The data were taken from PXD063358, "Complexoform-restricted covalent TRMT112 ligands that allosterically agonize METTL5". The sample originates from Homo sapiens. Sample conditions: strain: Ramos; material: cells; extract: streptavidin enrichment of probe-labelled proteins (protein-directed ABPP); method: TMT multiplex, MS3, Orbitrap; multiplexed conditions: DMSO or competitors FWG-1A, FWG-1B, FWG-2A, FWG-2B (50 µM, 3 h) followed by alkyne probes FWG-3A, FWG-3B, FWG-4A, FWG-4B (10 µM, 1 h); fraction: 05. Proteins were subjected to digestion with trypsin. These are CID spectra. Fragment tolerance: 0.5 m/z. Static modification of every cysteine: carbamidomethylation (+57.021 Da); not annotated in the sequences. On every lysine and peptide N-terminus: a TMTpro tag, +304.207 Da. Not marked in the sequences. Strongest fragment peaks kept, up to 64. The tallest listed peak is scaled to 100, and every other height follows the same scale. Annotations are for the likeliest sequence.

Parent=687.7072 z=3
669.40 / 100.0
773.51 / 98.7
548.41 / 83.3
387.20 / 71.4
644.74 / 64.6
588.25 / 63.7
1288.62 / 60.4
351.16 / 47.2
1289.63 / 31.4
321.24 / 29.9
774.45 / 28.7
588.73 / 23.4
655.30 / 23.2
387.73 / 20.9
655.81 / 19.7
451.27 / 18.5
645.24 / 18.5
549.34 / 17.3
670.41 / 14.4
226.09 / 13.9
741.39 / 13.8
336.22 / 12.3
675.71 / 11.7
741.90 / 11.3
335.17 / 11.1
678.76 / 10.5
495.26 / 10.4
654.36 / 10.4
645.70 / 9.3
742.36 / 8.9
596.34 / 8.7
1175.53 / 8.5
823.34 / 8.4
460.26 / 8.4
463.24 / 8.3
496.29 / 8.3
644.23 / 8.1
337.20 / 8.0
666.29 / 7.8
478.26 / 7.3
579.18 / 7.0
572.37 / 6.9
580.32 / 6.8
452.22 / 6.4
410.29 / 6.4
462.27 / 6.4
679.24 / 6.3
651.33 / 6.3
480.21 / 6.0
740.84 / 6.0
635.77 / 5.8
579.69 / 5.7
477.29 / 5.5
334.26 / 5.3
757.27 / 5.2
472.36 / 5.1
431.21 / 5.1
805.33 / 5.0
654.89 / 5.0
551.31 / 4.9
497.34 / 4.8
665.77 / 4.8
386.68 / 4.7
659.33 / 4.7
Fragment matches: 226.09 is y1(2+); 387.20 is y4(2+); 451.27 is y1; 452.22 is y1+i; 463.24 is b2; 472.36 is y6(2+); 495.26 is b7(2+); 548.41 is y2; 549.34 is y2+i; 579.18 is b9-H2O(2+); 588.25 is b9(2+); 644.74 is b10(2+); 659.33 is y3-NH3; 773.51 is y4; 774.45 is y4+i; 1175.53 is b9; 1288.62 is b10; 1289.63 is b10+i
Likeliest peptide: ASPEDGQEGLPQPK
Probability: 0.90
PTMs: only the fixed ones
Mass error: -1.8 ppm
Species: Homo sapiens
Precursor neutral mass: 2060.100 Da
Order taken from the database: A1-S2, P3-Q7, P11-Q12